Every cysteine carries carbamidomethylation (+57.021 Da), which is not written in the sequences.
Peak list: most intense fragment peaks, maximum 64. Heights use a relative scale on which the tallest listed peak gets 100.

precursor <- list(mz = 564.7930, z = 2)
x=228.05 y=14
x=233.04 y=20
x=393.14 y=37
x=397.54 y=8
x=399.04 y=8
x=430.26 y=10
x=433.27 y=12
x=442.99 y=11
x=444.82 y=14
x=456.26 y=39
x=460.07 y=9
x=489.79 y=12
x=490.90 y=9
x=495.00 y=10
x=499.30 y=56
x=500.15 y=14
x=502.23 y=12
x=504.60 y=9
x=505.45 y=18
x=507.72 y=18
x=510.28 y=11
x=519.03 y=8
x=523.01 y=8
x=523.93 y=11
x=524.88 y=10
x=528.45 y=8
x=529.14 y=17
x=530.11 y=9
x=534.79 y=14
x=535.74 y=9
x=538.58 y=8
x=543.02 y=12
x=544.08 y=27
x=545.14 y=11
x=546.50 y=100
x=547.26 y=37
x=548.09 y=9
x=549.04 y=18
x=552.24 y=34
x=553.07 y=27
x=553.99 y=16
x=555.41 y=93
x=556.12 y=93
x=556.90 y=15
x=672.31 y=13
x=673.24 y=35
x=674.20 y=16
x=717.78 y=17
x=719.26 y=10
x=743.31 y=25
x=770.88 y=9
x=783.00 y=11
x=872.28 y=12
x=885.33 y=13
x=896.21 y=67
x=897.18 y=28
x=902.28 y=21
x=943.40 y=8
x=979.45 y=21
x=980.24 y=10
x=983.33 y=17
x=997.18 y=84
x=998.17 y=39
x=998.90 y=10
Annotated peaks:
y2: 233.04
y6: 673.24
y8: 902.28
b4: 456.26
b8: 896.21
b9: 997.18
b9-18: 979.45
parent-18^2: 555.41
y6 iso1: 674.20
b8 iso1: 897.18
b9 iso1: 998.17
Best candidate: ILDNPDDLTL
Assignment confidence: 0.99
Chemical formula: C49H81N11O19; Calculated mass: 1127.5710 Da; Error: +0.4 ppm; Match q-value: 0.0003; Taxon: Ceratopteris richardii; Order not fixed by the main ion series: D3-N4, P5-L8

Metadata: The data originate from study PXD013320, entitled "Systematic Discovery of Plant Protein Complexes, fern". The material is from Ceratopteris richardii. The proteins had been digested by trypsin. Spectrometer: Orbitrap Fusion. Fragment masses are of low resolution, good to about 0.5 m/z.